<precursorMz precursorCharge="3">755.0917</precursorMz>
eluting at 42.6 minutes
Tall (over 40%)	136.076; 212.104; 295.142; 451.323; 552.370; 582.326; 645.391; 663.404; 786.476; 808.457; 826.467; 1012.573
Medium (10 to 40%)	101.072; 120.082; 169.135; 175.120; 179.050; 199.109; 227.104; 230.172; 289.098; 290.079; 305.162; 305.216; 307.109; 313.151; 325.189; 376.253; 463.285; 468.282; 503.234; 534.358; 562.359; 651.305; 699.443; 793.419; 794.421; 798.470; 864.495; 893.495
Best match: [+304.2071]-ASVTYPNTLPESFTK[+304.2071] (prob. 0.99)
Mass error: +6.2 ppm
Bond coverage: 10 of 14
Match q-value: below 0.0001
Organism: Mus musculus
Observed mass: 2262.253 Da
Order not fixed by the main ion series: P6-L9, P10-E11
Interpreted peaks: 120.082 (immonium F); 136.076 (immonium Y); 199.109 (int PE-28); 212.104 (int PN); 227.104 (int PE); 295.142 (int PNT-18); 305.216 (whole tag); 313.151 (int PNT); 376.253 (b1); 451.323 (y1); 463.285 (b2); 534.358 (a3); 552.370 (y2); 562.359 (b3); 645.391 (b4-18); 663.404 (b4); 699.443 (y3); 786.476 (y4); 798.470 (a5); 808.457 (b5-18); 826.467 (b5); 1012.573 (y6)

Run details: Source organism: Mus musculus. Sample conditions: material: medial prefrontal cortex. Digestion was done with trypsin. The measurements were made on Orbitrap Fusion Lumos.